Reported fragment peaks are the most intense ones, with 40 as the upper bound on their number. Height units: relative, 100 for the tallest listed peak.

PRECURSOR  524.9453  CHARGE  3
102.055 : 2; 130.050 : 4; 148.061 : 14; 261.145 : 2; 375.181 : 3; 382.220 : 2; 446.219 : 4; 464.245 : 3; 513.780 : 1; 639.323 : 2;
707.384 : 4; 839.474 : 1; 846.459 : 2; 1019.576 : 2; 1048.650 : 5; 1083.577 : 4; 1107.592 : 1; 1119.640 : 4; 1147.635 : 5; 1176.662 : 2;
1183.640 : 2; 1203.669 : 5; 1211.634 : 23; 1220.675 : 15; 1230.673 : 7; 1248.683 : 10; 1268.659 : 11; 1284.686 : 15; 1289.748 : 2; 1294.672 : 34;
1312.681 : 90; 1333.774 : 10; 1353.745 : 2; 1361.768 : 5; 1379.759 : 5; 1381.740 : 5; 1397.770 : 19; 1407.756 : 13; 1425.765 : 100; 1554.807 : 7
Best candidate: RM[Oxidation]AAPIDRVGQTIE
Estimated confidence: confident
Not ruled out: -
Mods: oxidation on M2; Formula: C65H113N21O22S; Source protein: Heterogeneous nuclear ribonucleoprotein M (HNRNPM, P52272); Position in protein: 496-509; Order not fixed by the main ion series: R1-A3, P5-R8
Ions assigned:
102.055 : 2 = imm(E); 130.050 : 4 = y1-18; 148.061 : 14 = y1; 261.145 : 2 = y2; 375.181 : 3 = b3; 382.220 : 2 = b4-64; 446.219 : 4 = b4; 464.245 : 3 = b8^2+; 513.780 : 1 = b9^2+; 639.323 : 2 = b6-17;
707.384 : 4 = b7-64; 839.474 : 1 = ?; 846.459 : 2 = ?; 1019.576 : 2 = b10-64; 1048.650 : 5 = ?; 1083.577 : 4 = b10; 1107.592 : 1 = ?; 1119.640 : 4 = ?; 1147.635 : 5 = b11-64; 1176.662 : 2 = ?;
1183.640 : 2 = a11; 1203.669 : 5 = ?; 1211.634 : 23 = b11; 1220.675 : 15 = ?; 1230.673 : 7 = ?; 1248.683 : 10 = b12-64; 1268.659 : 11 = ?; 1284.686 : 15 = a12; 1289.748 : 2 = ?; 1294.672 : 34 = b12-18;
1312.681 : 90 = b12; 1333.774 : 10 = ?; 1353.745 : 2 = ?; 1361.768 : 5 = b13-64; 1379.759 : 5 = ?; 1381.740 : 5 = ?; 1397.770 : 19 = a13; 1407.756 : 13 = b13-18; 1425.765 : 100 = b13; 1554.807 : 7 = ?

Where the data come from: Organism(s): Homo sapiens. Sample details: run type: fraction series; strain: SK-N-MC expressing HLA-A*02:01; material: cells; health: Ewing sarcoma; treatment: untreated; extract: HLA class I peptides (bb7.2 immunoprecipitation); fraction: 8. No protease was used to prepare these peptides. Instrument: Orbitrap Fusion.